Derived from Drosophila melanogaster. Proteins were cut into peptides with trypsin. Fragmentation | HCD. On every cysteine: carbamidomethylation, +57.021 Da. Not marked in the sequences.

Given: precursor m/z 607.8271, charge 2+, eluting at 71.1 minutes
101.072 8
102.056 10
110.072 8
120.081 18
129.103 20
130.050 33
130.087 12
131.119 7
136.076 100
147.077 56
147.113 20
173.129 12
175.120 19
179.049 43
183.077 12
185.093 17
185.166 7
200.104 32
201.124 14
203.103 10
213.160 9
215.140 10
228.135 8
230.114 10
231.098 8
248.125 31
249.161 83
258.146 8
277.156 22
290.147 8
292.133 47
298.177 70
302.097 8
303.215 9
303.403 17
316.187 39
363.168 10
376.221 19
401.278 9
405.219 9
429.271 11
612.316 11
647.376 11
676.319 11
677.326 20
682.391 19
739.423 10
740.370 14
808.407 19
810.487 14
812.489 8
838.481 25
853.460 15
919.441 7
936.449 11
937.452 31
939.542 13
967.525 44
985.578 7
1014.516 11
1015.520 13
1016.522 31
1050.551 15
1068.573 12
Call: SLIRPDGVETQ [almost certain, 99%]
Chemical formula: C51H87N15O19; Calculated monoisotopic mass: 1213.6303 Da; Mass error: +7.7 ppm; Matched intensity: 25%; Residues the ladder does not order: S1-L2, I3-D6, G7-V8
What each peak is:
imm. Q: 101.072
imm. E: 102.056
y1-NH3: 130.050
y1: 147.077
a2: 173.129
b2: 201.124
y2-H2O: 230.114
y2-NH3: 231.098
y2: 248.125
b6: 682.391
a8: 810.487
b8: 838.481
b9: 967.525
y9: 1014.516
y9 M+1: 1015.520
b10: 1068.573